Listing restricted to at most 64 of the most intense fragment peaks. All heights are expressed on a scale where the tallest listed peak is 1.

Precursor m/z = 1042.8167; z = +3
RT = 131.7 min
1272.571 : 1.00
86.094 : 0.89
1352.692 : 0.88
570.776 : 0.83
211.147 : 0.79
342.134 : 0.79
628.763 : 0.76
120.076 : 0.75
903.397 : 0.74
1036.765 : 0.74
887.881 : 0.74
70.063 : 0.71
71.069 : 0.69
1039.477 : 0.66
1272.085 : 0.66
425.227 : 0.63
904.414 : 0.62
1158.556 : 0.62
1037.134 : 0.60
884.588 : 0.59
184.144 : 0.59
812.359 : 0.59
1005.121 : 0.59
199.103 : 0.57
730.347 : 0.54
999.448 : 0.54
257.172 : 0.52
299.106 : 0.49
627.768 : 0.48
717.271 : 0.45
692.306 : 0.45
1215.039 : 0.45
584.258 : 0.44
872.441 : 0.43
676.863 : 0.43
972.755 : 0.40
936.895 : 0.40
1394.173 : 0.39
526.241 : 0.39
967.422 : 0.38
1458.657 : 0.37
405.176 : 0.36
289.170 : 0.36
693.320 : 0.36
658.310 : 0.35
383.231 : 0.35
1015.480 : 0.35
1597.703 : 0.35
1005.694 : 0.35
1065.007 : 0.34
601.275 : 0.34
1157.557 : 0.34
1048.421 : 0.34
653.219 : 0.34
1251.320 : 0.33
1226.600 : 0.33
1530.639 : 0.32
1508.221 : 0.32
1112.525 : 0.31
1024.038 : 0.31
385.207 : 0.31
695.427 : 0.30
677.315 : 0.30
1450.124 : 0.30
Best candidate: unassigned
Measured neutral mass: 3125.428 Da

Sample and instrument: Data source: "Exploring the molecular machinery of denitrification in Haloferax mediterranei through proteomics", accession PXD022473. The sample originates from Haloferax mediterranei ATCC 33500. Sample conditions: strain: R-4 (ATCC 33500); material: membrane fraction (detergent micelles); genotype: wild type; treatment: anaerobic with 50 mM nitrate (denitrifying); time: 6 days anaerobic incubation; medium: 20% salt water with 0.5% yeast extract; extract: Triton X-100 solubilised membrane proteins; method: reversed-phase peptide LC, positive ESI QTOF, Auto MS/MS. Enzyme: trypsin. The spectra were recorded with CID fragmentation.